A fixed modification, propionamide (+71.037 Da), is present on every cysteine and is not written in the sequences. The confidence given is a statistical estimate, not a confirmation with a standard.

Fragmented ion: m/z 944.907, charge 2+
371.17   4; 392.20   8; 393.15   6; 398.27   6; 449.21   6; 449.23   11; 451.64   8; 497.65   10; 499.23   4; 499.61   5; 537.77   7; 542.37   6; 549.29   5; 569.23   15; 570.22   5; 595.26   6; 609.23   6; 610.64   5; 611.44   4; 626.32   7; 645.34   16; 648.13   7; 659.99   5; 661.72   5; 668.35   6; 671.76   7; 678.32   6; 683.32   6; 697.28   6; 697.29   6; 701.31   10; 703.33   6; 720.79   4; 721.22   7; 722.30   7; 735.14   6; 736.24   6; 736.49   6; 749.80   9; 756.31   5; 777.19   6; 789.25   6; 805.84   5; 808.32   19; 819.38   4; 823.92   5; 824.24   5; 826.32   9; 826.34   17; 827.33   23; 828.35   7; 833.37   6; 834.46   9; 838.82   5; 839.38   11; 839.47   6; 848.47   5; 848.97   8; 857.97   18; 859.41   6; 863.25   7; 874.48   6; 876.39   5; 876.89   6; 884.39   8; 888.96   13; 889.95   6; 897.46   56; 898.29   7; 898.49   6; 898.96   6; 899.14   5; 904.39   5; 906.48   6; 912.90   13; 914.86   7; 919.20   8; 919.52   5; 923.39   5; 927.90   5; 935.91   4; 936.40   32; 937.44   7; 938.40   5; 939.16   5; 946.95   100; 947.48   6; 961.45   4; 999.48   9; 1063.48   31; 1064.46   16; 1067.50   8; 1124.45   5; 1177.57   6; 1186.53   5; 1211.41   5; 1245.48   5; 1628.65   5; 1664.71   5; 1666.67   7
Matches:
1) HSQTDQEPM(+15.99)CPVGMNK (99%)
Share of listed intensity explained: 22% | Bonds covered: 10 of 15 | Protein match: Collagen alpha-2(IV) chain (COL4A2, P08572) | Neutral mass: 1887.799 Da | Order taken from the database: H1-S2, Q3-D5, P11-V12, N15-K16
Fragment matches: {"392.20": "y3", "569.23": "b5", "645.34": "y6", "697.29": "b6", "720.79": "b12²⁺", "805.84": "b14-H2O²⁺", "808.32": "b7-H2O", "819.38": "y7", "826.34": "b7", "912.90": "p-CH4SO²⁺", "923.39": "b8", "935.91": "p-H2O²⁺", "936.40": "p-NH3²⁺", "999.48": "y9-CH4SO", "1063.48": "y9", "1628.65": "b14", "1664.71": "y14"}

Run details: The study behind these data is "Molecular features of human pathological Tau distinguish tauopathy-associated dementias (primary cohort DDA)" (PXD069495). Sample organism: Homo sapiens. Sample details: material: cerebral cortex; clinical group: Alzheimer disease; extract: sarkosyl-insoluble fraction. The sample was digested using trypsin. Data were collected on timsTOF Pro.